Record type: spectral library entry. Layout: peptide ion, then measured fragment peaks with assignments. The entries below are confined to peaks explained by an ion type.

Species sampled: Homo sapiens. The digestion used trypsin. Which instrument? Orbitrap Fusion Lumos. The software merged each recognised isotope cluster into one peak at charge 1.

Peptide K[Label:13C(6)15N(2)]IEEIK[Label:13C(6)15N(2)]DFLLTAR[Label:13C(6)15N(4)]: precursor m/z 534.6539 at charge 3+
120.0809	3	immonium F
185.1273	3	y1
215.1389	1	int. LT
233.1651	2	int. FL-CO
235.1080	3	int. DF-CO
243.1340	2	int. IE
250.2008	3	b2
256.1650	2	y2
259.0926	3	int. EE
261.1601	1	int. FL
263.1032	3	int. DF
357.2125	16	y3
372.1771	5	int. IEE
376.1878	1	int. DFL
379.2434	2	b3
470.2967	39	y4
508.2867	3	b4
512.2969	3	int. IK[Label:13C(6)15N(2)]DF
583.3810	21	y5
593.3751	4	a5
621.3705	11	b5
730.4496	20	y6
757.4798	4	b6
845.4762	33	y7
854.4905	7	b7-H2O
855.4767	2	b7-NH3
872.5072	10	b7
981.5855	16	y8
991.5807	4	a8
1019.5759	9	b8
1094.6700	10	y9
1104.6646	13	a9
1132.6595	4	b9
1205.7010	6	y10-H2O
1223.7140	5	y10
1334.7449	14	y11-H2O
1352.7563	34	y11
1447.8289	1	y12-H2O
1465.8401	35	y12
1601.9496	100	precursor
Match confidence: near certain